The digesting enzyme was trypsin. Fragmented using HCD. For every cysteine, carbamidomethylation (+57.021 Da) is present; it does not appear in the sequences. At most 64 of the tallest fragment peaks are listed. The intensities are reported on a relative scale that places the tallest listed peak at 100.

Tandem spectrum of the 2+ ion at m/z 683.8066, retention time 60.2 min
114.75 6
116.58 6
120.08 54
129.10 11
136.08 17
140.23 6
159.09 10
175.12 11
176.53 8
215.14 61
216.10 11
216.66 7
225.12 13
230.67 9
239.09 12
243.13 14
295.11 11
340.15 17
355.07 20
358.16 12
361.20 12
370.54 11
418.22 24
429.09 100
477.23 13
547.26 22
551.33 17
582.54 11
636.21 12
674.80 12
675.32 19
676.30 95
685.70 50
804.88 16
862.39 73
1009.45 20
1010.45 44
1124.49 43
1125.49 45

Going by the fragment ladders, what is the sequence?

The precursor's neutral mass is 1365.599 Da, given m/z 683.8066 and charge 2+.

The y ions, taken from the C-terminus, build up from water plus a proton (19.018):
y1 175.12: +156.10 = R
y2 361.20: +186.08 = W
y3 418.22: +57.02 = G
y4 547.26: +129.04 = E
y5 676.30: +129.04 = tentatively E
y6 862.39: +186.09 = W
y7 1009.45: +147.06 = F
y8 1124.49: +115.04 = D
Intact peptide (MH+) less the final y ion: 242.12 = a mass that would fit E + L/I, or N + Q

b ions read from the N-terminal end; the starting point is a proton (1.007):
b2 243.13: +242.12 = a mass that would fit E + L/I, or K + N
b3 358.16: +115.03 = D

Result: (242.12 Da)DFW(129.04 Da)EGWR, incomplete where a mass is shown.

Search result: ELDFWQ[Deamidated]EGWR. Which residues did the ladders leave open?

Gap 242.12 -> EL (242.127)
Gap 129.04 -> Q[Deamidated] (129.043)
Its calculated mass is 1365.599 Da, and the precursor gives 1365.599.

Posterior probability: 99%
Matched peaks:
- 120.08: imm F
- 159.09: imm W
- 175.12: y1
- 215.14: a2
- 225.12: b2-H2O
- 243.13: b2
- 340.15: b3-H2O
- 358.16: b3
- 361.20: y2
- 418.22: y3
- 547.26: y4
- 674.80: parent-H2O++
- 676.30: y5
- 862.39: y6
- 1009.45: y7
- 1124.49: y8
- 1125.49: y8 isotope